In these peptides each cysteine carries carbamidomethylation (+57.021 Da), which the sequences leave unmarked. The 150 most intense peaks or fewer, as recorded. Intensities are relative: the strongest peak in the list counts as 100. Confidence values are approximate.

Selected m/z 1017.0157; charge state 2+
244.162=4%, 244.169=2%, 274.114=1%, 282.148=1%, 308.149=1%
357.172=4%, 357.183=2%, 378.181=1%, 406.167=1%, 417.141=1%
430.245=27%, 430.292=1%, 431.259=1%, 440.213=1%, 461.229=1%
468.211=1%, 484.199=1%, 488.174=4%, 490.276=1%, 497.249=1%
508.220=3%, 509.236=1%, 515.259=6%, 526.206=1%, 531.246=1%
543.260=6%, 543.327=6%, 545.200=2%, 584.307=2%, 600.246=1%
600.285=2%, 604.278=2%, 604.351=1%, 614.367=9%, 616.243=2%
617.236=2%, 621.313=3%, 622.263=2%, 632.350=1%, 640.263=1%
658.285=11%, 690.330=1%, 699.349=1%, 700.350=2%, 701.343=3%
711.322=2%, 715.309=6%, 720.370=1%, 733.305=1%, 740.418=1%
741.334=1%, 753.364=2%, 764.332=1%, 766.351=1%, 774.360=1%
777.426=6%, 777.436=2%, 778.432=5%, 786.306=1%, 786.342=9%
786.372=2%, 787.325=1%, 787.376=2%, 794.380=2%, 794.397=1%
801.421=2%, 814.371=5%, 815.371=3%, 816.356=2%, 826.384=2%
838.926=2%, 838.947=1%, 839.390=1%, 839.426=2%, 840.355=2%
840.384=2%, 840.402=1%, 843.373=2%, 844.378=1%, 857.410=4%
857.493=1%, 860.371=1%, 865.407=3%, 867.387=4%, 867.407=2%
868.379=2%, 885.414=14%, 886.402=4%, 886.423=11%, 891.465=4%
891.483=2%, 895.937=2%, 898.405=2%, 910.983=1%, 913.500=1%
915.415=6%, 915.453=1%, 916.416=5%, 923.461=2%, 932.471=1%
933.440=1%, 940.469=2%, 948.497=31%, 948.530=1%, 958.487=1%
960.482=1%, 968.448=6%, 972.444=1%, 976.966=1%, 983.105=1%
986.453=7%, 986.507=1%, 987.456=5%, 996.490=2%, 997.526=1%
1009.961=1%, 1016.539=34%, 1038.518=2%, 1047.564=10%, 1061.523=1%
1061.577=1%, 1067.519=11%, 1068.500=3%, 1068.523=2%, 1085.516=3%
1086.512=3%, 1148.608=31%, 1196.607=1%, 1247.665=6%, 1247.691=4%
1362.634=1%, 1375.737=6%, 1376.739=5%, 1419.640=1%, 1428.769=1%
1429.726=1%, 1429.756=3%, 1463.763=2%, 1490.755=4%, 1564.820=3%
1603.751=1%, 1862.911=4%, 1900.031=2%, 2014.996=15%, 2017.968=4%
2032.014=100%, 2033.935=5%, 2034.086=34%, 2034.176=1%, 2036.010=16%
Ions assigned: y_2 at 244.162, y_3 at 430.245, y_4 at 543.327, y_5 at 614.367, y_6 at 777.426, y_7 at 891.465, y_8 at 948.497, y_9 at 1047.564, y_10 at 1148.608, y_11 at 1247.691, y_12 at 1375.737, y_13 at 1490.755, y_14(2+) at 838.926, y_16 at 1862.911, b_4 at 357.172, b_5 at 543.260, b_6 at 658.285, b_7 at 786.342, b_8 at 885.414, b_9 at 986.453, b_10 at 1085.516, b_13 at 1419.640, b_15 at 1603.751, y_16-17(2+) at 923.461, b_6-18 at 640.263, b_8-18 at 867.407, b_8-17 at 868.379, b_9-18 at 968.448, b_10-18 at 1067.519, b_10-17 at 1068.500, a_5 at 515.259, a_8 at 857.410, internal-DWD at 417.141, internal-ADWD at 488.174, internal-DWDQ at 545.200, y_6+i at 778.432, y_14(2+)+i at 839.426, b_8+i at 886.423, b_9+i at 987.456, b_10-18+i at 1068.523, b_10+i at 1086.512, y_12+i at 1376.739
Rank 1: AVADWDQVTVGNYAIWPK
Assignment confidence: 99%
Next best: none
Modifications: none | Formula: C95H137N23O27 | Calculated monoisotopic mass: 2032.0054 Da | Precursor mass error: +5.6 ppm | Explained intensity: 42% | Bonds covered: 14 of 17 | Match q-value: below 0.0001 | Protein match: Peptidase M12A domain-containing protein (D1632_10425, A0A3M7LB54) | Protein positions: 91-108 | Protein's organism: Chryseobacterium nematophagum | Precursor neutral mass: 2032.017 Da | Order taken from the database: A1-V2, A3-D4, P17-K18

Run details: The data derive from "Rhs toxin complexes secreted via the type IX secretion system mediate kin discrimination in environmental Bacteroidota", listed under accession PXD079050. Sample source (organism): Chryseobacterium nematophagum. Sample conditions: material: culture supernatant (secreted proteins); genotype: wild type; time: overnight culture; extract: TCA precipitation. Digestion of the proteins employed trypsin. Note that the instrument was timsTOF HT.